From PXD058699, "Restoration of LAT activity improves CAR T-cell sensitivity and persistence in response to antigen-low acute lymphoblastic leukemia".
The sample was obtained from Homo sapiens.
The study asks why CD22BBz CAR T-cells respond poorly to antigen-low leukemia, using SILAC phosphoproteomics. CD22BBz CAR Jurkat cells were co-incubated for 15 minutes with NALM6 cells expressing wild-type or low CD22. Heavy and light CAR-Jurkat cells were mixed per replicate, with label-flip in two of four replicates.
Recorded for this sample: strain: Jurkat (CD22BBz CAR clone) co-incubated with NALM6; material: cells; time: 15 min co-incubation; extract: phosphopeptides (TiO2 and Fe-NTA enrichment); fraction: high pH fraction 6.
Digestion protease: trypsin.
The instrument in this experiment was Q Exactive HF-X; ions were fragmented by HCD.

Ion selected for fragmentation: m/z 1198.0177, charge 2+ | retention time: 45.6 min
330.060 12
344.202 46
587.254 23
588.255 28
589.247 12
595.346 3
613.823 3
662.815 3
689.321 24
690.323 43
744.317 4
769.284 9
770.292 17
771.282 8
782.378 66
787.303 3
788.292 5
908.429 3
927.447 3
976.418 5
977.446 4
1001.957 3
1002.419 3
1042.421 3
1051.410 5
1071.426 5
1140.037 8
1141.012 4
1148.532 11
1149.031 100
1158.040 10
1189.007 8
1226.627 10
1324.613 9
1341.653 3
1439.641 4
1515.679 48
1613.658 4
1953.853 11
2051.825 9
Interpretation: SVQEGENPDDGVR[+6.0201]GS[+79.9663]PPEDYR[+6.0201]
Confidence: very likely, 90%
Mods: a heavy SILAC label on R13, phosphorylation on S15 and a heavy SILAC label on R21
Chemical formula: C82[13C]12H144N29O42P
Precursor mass error: +1.9 ppm
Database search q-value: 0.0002
Protein match: RNA-binding protein 34 (RBM34, P42696)
Organism: Homo sapiens
Residues the ladder does not order: S1-E4, G5-N7, P8-D9, G11-S15, P16-D19, Y20-R21
Peak assignments: {"y2": 344.202, "y11-H3PO4++": 613.823, "y11++": 662.815, "b7": 744.317, "y6": 782.378, "y8-H3PO4": 908.429, "y17++": 976.418, "b10": 1071.426, "prec-H3PO4++": 1149.031, "prec-H2O++": 1189.007, "y11-H3PO4": 1226.627, "y11": 1324.613, "y12-H3PO4": 1341.653, "y12": 1439.641, "b15-H3PO4": 1515.679, "b15": 1613.658, "b19-H3PO4": 1953.853, "b19": 2051.825}